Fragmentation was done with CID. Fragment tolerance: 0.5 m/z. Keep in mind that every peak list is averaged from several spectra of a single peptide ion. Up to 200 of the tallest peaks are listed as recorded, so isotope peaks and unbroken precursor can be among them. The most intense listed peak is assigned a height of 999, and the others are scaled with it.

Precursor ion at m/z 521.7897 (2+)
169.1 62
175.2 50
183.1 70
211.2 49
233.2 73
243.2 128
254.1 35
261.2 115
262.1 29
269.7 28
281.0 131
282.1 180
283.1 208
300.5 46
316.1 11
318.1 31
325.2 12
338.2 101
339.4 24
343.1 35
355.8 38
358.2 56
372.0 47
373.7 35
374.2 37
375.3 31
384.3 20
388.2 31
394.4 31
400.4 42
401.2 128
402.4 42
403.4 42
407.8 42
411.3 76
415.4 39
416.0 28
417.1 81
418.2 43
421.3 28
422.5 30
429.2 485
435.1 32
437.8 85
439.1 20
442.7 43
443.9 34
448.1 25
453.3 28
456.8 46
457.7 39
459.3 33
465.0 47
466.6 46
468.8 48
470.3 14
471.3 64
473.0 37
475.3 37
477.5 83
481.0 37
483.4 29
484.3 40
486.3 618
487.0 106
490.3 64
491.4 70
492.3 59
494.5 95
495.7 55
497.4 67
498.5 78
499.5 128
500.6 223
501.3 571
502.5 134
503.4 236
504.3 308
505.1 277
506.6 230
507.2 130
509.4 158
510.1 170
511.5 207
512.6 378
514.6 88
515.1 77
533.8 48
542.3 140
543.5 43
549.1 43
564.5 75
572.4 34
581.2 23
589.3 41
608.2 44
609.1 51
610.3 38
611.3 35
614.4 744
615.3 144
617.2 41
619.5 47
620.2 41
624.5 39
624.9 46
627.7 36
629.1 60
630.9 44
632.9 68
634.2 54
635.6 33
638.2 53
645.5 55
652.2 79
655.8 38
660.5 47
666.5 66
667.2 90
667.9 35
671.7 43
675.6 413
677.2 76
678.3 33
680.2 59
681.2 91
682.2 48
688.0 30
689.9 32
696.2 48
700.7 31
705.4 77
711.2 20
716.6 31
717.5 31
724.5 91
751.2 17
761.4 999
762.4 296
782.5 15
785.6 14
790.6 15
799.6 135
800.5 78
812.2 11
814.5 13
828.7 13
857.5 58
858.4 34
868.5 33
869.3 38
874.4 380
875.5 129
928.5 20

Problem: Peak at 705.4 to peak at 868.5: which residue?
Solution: Subtraction gives 163.1, which matches the residue mass of tyrosine (Y) (163.1).

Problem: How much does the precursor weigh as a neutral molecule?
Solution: 1041.565 Da, from (m/z − 1.00728) × 2.

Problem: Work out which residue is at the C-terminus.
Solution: R, that is, arginine.

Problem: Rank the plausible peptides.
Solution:
1. APIFIYYR (confident)

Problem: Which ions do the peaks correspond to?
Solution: b2 169.1, y1 175.2, b3 282.1, y2 338.2, b4 429.2, y6++ 437.8, y7++ 486.3, y3 501.3, precursor-H2O++ 512.6, b5 542.3, y4 614.4, y4 iso1 615.3, b6 705.4, y5 761.4, y5 iso1 762.4, b7 868.5, y6 874.4, y6 iso1 875.5

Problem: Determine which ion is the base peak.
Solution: The identity of the m/z 761.4 peak is y5: the last 5 residues (FIYYR), charge 1+.

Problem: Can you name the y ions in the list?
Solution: y1, y2, y3, y4, y5, y6 and y7.